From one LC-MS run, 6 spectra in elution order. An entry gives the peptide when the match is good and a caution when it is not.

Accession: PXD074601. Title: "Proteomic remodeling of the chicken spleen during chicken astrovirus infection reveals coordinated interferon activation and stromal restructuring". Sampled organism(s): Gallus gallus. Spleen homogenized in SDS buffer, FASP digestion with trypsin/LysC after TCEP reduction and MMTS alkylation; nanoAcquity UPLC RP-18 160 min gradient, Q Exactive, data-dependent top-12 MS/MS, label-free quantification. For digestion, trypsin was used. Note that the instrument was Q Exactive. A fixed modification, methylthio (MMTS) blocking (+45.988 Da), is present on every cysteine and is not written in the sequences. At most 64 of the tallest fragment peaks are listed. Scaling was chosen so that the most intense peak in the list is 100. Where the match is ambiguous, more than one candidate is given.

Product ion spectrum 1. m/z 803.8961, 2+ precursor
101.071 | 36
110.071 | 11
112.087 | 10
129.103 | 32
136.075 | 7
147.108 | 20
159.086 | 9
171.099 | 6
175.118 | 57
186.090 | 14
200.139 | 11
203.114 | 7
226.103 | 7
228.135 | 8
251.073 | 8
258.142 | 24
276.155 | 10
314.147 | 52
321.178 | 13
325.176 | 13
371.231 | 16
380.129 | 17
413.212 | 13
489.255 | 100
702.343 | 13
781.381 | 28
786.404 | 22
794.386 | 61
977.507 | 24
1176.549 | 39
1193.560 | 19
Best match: ANQVTDESLESTRR selected as M+1, probability 80% or other, probability 20%
Annotated peaks: 101.071 imm(Q), 112.087 imm(R-17), 175.118 y1, 186.090 b2, 200.139 int. QV-28, 228.135 int. QV, 314.147 b3, 413.212 b4, 489.255 y8^2+, 702.343 y12-17^2+, 794.386 prec-18^2+, 977.507 y8, 1176.549 y10-17, 1193.560 y10

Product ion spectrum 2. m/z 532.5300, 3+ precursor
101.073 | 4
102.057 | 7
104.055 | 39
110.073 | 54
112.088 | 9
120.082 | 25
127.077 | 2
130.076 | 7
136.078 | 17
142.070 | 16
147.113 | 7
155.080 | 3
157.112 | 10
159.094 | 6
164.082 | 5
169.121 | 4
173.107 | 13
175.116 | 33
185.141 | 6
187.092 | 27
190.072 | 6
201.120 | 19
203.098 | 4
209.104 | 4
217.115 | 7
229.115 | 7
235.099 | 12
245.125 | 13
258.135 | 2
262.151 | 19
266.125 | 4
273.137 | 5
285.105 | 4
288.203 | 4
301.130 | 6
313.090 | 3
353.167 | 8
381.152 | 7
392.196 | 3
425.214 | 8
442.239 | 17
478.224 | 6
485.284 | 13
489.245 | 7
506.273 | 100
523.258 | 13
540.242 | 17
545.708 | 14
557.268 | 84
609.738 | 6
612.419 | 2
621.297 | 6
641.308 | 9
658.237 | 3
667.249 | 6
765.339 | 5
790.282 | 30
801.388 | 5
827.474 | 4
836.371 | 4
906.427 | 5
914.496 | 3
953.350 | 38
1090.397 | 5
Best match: MMN(deam)GAHYCYSESR, probability 90%
Theoretical neutral mass: 1594.5673 Da
Annotated peaks: 104.055 imm(M), 110.073 imm(H), 112.088 imm(R-17), 136.078 imm(Y), 175.116 y1, 187.092 y3-18^2+, 245.125 y2-17, 262.151 y2, 266.125 int. GAH, 381.152 int. N(deam)GAH, 478.224 y4, 545.708 y8^2+, 609.738 y10^2+, 658.237 y11-18^2+, 667.249 y11^2+, 790.282 y6, 953.350 y7, 1090.397 y8

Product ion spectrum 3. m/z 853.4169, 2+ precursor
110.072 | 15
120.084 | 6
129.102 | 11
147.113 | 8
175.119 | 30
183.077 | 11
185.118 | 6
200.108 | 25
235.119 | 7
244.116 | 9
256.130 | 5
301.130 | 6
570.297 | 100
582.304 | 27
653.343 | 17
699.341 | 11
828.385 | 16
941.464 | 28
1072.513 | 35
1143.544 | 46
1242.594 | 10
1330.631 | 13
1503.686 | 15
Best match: AQSSSVAMLEEPPSNR selected as M+3, probability 90%
Theoretical neutral mass: 1701.7992 Da
Annotated peaks: 175.119 y1, 183.077 b2-17, 570.297 y5, 699.341 y6, 828.385 y7, 941.464 y8, 1072.513 y9, 1143.544 y10, 1242.594 y11, 1503.686 y14

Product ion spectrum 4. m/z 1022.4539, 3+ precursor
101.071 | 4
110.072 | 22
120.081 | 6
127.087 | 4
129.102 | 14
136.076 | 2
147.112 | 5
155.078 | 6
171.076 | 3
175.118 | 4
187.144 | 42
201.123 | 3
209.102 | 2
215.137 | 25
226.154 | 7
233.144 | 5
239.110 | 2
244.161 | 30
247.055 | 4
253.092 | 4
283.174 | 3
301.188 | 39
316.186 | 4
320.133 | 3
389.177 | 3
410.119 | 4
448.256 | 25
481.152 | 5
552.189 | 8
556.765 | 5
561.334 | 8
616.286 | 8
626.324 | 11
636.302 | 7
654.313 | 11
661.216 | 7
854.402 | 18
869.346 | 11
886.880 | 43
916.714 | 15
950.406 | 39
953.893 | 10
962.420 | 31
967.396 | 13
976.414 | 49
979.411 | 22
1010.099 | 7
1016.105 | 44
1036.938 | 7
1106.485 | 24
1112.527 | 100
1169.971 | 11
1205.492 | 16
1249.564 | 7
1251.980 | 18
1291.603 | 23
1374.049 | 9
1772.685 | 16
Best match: TLTSGGHAEHDGKPYCNHPCYAALFGPK selected as M+2, probability 99%
Theoretical neutral mass: 3062.3296 Da
From protein: Cysteine rich protein 1 (CRIP1, A0A8V0YKN7)
Annotated peaks: 110.072 imm(H), 120.081 imm(F), 129.102 y1-18, 136.076 imm(Y), 147.112 y1, 187.144 a2, 209.102 int. HA, 215.137 b2, 226.154 y2-18, 244.161 y2, 247.055 int. PC, 253.092 int. HD, 283.174 y3-18, 301.188 y3, 316.186 b3, 410.119 int. PYC, 448.256 y4, 481.152 int. PCYA, 552.189 int. PCYAA, 556.765 y10^2+, 561.334 y5, 626.324 a7, 636.302 b7-18, 654.313 b7, 661.216 int. PYCNH, 854.402 b9, 886.880 y15^2+, 916.714 y25^3+, 950.406 y26^3+, 967.396 b18-18^2+, 976.414 b18^2+, 1016.105 prec-17^3+, 1036.938 y18^2+, 1106.485 b11, 1112.527 y10, 1205.492 y21^2+, 1249.564 y11, 1291.603 b13

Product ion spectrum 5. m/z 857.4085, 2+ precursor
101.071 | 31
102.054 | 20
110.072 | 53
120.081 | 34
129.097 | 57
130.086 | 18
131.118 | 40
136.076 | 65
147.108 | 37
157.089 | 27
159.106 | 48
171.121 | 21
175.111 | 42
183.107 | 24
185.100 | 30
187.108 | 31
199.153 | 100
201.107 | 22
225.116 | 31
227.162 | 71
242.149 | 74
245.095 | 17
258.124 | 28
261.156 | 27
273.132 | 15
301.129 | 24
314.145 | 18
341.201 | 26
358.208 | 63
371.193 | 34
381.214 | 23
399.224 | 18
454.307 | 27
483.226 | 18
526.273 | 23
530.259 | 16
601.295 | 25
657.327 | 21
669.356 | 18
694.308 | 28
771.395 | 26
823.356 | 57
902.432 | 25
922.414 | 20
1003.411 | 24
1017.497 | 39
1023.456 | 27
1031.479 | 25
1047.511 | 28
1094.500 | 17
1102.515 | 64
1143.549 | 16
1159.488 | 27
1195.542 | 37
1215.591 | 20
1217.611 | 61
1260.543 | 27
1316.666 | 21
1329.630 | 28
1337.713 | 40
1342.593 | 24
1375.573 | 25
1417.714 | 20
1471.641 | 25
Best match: LQEFTATVETMEEGK selected as M+1, probability 99%
Theoretical neutral mass: 1711.7975 Da
From protein: Myosin-11 (MYH11, P10587)
Annotated peaks: 101.071 imm(Q), 102.054 imm(E), 120.081 imm(F), 130.086 y1-17, 187.108 y2-17, 242.149 b2, 371.193 b3, 601.295 b5-18, 694.308 y6, 823.356 y7, 922.414 y8, 1023.456 y9, 1094.500 y10, 1195.542 y11, 1342.593 y12, 1471.641 y13

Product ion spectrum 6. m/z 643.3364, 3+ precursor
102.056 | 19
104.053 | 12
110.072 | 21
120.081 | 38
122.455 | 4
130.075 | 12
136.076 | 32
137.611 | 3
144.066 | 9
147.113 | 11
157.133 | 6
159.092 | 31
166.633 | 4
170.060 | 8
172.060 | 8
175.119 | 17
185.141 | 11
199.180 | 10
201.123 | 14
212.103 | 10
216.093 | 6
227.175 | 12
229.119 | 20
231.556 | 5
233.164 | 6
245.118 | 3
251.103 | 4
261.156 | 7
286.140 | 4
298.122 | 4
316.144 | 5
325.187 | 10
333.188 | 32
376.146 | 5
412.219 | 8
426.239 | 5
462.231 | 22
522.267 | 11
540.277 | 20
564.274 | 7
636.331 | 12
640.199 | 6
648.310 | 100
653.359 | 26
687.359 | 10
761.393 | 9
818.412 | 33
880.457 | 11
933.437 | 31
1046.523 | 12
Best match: NPLSQIIDLDGIWEGTR selected as M+1, probability 99%
Theoretical neutral mass: 1925.9847 Da
Annotated peaks: 102.056 imm(E), 130.075 y2-17^2+, 159.092 imm(W), 175.119 y1, 199.180 int. II-28, 201.123 int. LS, 212.103 b2, 227.175 int. II, 229.119 int. ID, 286.140 int. LDG, 316.144 y5-17^2+, 325.187 b3, 333.188 y3, 412.219 b4, 462.231 y4, 522.267 b5-18, 540.277 b5, 636.331 b6-17, 648.310 y5, 653.359 b6, 761.393 y6, 818.412 y7, 933.437 y8, 1046.523 y9